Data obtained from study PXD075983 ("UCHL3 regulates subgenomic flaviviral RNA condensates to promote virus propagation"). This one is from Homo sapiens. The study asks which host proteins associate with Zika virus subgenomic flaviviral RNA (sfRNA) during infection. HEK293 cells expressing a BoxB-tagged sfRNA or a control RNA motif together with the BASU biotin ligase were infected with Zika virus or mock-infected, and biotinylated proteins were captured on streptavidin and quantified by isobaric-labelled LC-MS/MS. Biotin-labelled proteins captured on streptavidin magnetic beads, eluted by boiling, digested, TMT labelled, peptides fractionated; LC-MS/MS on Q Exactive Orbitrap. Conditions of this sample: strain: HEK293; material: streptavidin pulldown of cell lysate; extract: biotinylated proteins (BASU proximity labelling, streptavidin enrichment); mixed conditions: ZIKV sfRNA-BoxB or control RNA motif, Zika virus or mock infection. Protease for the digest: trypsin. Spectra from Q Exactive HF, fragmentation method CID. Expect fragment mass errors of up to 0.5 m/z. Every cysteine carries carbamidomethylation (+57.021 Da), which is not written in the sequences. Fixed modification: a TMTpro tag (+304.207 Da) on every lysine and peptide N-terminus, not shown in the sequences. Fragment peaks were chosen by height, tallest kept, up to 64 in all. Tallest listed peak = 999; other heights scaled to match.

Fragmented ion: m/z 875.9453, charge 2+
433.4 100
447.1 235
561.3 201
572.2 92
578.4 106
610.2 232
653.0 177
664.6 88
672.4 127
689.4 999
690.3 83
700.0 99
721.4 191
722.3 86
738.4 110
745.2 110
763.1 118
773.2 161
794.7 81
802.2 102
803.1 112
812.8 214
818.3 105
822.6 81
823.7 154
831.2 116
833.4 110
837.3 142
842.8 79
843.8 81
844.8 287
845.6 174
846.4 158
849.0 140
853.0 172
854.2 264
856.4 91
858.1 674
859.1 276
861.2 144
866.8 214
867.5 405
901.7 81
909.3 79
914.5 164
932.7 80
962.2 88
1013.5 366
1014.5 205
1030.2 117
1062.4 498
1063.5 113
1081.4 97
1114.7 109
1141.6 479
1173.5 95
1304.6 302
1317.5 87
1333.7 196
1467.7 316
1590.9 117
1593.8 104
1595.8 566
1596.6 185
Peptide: QQQPQVQYYQH
Conf.: very strong
Calculated monoisotopic mass: 1749.8759 Da
Precursor mass error: +0.1 ppm
Bonds covered: 8 of 10
Source protein: Granule associated Rac and RHOG effector protein 1 (GARRE1, O15063)
Position in protein: 726-736
Termini: one end was not made by the enzyme
Stretches of unproven order: Q1-Q2, P4-Q5
Fragment assignments: 447.1 -> y3; 561.3 -> b2; 610.2 -> y4; 689.4 -> b3; 690.3 -> b3 isotope; 738.4 -> y5; 837.3 -> y6; 866.8 -> precursor-H2O++; 914.5 -> b5; 1013.5 -> b6; 1014.5 -> b6 isotope; 1062.4 -> y8; 1063.5 -> y8 isotope; 1141.6 -> b7; 1173.5 -> y9-NH3; 1304.6 -> b8; 1467.7 -> b9; 1595.8 -> b10; 1596.6 -> b10 isotope